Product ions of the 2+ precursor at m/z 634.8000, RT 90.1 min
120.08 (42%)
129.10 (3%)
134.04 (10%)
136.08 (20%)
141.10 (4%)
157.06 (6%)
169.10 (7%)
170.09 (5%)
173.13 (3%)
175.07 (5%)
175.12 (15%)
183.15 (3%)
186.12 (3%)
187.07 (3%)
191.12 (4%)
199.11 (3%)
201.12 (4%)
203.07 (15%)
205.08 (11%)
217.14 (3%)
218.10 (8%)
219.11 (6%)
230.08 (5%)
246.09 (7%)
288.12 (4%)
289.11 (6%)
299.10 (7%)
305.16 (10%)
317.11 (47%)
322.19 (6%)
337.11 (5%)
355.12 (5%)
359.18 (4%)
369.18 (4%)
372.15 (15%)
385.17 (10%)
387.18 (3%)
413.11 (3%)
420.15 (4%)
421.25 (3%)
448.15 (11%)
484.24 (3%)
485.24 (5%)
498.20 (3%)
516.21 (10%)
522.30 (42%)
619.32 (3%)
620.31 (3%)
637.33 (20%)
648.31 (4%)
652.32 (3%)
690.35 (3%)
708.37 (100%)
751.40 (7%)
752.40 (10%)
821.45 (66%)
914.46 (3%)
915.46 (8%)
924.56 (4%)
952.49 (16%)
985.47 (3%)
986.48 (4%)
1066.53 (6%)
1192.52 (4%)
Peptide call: SDNMIADTVFR
Chance of being right: 99%
Close rivals: none
Modifications: none; Elemental formula: C53H85N15O19S; Calculated monoisotopic mass: 1267.5867 Da; Precursor neutral mass: 1267.585 Da
Fragment ions: {"120.08": "Imm-F", "173.13": "internal TV-CO", "175.07": "a2", "175.12": "y1", "187.07": "internal AD", "201.12": "internal TV", "203.07": "b2", "218.10": "internal NM-CO", "230.08": "internal DN", "246.09": "internal NM", "288.12": "internal ADT", "289.11": "a3", "299.10": "b3-H2O", "305.16": "y2-NH3", "317.11": "b3", "322.19": "y2", "420.15": "a4", "421.25": "y3", "448.15": "b4", "522.30": "y4", "619.32": "y5-H2O", "620.31": "y5-NH3", "637.33": "y5", "690.35": "y6-H2O", "708.37": "y6", "821.45": "y7", "952.49": "y8", "1066.53": "y9"}

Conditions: Enzyme used for proteolysis: trypsin. The fragmentation method was HCD, and the measurements were made on Q Exactive.